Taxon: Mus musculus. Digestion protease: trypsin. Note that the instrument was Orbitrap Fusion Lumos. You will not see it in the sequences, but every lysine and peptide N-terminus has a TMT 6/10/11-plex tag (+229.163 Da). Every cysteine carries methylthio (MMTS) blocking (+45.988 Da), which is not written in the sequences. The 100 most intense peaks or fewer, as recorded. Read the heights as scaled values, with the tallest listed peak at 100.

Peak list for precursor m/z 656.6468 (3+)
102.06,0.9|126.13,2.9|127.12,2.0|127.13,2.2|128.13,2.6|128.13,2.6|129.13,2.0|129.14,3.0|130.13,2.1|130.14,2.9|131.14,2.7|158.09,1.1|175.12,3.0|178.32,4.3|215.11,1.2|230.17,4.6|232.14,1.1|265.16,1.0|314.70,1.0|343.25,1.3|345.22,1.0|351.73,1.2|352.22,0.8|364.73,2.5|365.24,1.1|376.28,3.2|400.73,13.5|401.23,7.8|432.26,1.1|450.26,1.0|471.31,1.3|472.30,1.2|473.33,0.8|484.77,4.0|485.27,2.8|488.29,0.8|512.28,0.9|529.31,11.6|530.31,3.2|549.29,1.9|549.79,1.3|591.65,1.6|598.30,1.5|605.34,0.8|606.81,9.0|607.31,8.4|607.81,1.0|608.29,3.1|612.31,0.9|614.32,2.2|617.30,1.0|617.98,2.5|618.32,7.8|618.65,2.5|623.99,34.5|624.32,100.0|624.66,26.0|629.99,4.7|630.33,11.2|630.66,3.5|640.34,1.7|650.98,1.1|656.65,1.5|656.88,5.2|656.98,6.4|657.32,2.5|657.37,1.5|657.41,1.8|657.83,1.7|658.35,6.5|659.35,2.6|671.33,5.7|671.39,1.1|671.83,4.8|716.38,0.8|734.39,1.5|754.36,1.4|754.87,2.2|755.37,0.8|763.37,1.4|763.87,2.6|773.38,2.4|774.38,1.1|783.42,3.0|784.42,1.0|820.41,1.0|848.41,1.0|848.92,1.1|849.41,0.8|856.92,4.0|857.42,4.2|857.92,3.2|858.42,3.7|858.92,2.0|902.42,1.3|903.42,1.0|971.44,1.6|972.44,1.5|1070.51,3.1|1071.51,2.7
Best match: LERGDVS[Phospho]EDEPSLGR 99%
PTMs: phosphorylation on S7; Molecular formula: C75[13C]4H132N22[15N]O33P; Mass error: -0.7 ppm; Species: Mus musculus; Measured neutral mass: 1966.919 Da
What each peak is:
175.12,y1
232.14,y2
345.22,y3
432.26,y4
529.31,y5
265.16,y5++
658.35,y6
773.38,y7
902.42,y8
343.25,b1
472.30,b2
314.70,b3++
400.73,b5++
450.26,b6++
158.09,y1-NH3
215.11,y2-NH3
512.28,y5-NH3
640.34,y6-H2O
971.44,y9-H3PO4
1070.51,y10-H3PO4
783.42,b5-NH3
484.77,b7-H3PO4++
549.29,b8-H3PO4++
606.81,b9-H3PO4++
671.33,b10-H3PO4++
763.37,b12-H3PO4++
848.41,b14-H3PO4++
623.99,prec-H3PO4+++
650.98,prec-NH3+++
656.65,prec+++
102.06,Imm-E
230.17,cleaved tag
126.13,reporter ion
127.12,reporter ion
127.13,reporter ion
128.13,reporter ion
128.13,reporter ion
129.13,reporter ion
129.14,reporter ion
130.13,reporter ion
130.14,reporter ion
131.14,reporter ion
401.23,b5++ isotope
485.27,b7-H3PO4++ isotope
530.31,y5 isotope
549.79,b8-H3PO4++ isotope
607.31,b9-H3PO4++ isotope
607.81,b9-H3PO4++ 2nd isotope
659.35,y6 isotope
671.83,b10-H3PO4++ isotope
763.87,b12-H3PO4++ isotope
774.38,y7 isotope
784.42,b5-NH3 isotope
848.92,b14-H3PO4++ isotope
903.42,y8 isotope
972.44,y9-H3PO4 isotope
1071.51,y10-H3PO4 isotope